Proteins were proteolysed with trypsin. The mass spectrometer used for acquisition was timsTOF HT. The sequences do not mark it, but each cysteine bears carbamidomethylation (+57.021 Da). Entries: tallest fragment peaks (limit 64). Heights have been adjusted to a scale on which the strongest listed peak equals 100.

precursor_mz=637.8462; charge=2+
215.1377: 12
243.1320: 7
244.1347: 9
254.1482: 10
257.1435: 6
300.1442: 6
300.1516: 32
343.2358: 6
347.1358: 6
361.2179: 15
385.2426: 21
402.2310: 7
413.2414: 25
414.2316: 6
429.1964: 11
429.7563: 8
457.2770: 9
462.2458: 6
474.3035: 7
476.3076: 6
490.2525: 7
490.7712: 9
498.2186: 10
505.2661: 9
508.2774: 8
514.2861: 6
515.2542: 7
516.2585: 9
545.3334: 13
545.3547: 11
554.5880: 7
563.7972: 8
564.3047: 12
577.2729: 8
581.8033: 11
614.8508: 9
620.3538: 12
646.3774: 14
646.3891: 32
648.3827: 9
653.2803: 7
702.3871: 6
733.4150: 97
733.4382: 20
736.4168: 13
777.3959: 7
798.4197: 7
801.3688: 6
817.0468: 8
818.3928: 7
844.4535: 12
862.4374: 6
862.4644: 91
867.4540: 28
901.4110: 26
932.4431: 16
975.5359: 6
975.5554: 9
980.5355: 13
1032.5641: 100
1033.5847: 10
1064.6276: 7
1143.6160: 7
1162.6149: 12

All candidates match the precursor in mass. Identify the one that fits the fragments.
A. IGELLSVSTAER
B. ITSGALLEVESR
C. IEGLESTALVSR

The peptide is IEGLESTALVSR (C). A count of matched b and y ions gives 4 for A, 2 for B and 11 for C.

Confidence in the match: 99%
What each peak is:
1032.56: y(10)+
733.42: y(7)+
862.46: y(8)+
300.15: b(3)+
646.39: y(6)+
413.24: b(4)+
385.24: a(4)+
361.22: y(3)+
545.33: y(5)+
215.14: a(2)+
844.45: y(8)-H2O+
429.20: int EGLE
457.28: y(4)-NH3+
975.56: y(9)+
508.28: y(10)-NH3++
474.30: y(4)+
1143.62: y(11)-H2O+
243.13: b(2)+